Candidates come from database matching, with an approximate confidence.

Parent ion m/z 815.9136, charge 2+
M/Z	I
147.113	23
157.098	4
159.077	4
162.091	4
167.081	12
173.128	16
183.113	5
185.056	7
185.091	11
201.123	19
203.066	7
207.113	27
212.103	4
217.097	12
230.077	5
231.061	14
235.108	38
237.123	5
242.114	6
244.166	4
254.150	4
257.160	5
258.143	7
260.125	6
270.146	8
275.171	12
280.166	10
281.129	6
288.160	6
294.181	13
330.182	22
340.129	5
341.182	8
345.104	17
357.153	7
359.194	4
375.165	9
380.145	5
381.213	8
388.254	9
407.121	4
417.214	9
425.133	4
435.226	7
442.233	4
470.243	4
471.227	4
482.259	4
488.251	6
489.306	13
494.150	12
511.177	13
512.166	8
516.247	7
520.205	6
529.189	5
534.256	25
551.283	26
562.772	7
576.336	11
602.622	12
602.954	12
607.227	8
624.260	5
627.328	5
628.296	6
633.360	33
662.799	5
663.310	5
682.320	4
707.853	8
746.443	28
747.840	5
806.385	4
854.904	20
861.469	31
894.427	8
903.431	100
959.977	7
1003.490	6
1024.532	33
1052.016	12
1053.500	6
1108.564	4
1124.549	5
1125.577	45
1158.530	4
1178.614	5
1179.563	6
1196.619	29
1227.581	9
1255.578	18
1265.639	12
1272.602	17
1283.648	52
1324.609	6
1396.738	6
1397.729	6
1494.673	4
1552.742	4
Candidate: FSISATYDLGSTLQK 0.90
Monoisotopic mass: 1629.8250 Da; Matched intensity: 47%; Bond coverage: 13 of 14; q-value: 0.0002; Order not fixed by the main ion series: F1-S2
Assigned peaks: 147.113 is y1, 159.077 is internal SA, 173.128 is internal SI-CO, 183.113 is internal SI-H2O, 201.123 is internal SI, 207.113 is a2, 217.097 is b2-H2O, 235.108 is b2, 242.114 is internal SAT-H2O, 257.160 is y2-H2O, 258.143 is y2-NH3, 260.125 is internal SAT, 275.171 is y2, 330.182 is b3-H2O, 359.194 is internal SISA, 380.145 is internal TYD, 388.254 is y3, 417.214 is b4-H2O, 435.226 is b4, 488.251 is b5-H2O, 489.306 is y4, 576.336 is y5, 633.360 is y6, 746.443 is y7, 861.469 is y8, 1024.532 is y9, 1108.564 is y10-NH3, 1125.577 is y10, 1178.614 is y11-H2O, 1196.619 is y11, 1265.639 is y12-H2O, 1283.648 is y12, 1396.738 is y13, 1397.729 is y13 isotope

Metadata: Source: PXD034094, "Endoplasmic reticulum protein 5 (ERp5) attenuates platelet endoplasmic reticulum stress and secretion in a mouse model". In terms of species, the sample is from Mus musculus. Sample details: genotype: wild type; material: platelet releasate; treatment: thrombin 0.5 U/ml; time: 5 min; sex: male. Digestion: trypsin. Measured on Q Exactive HF (HCD).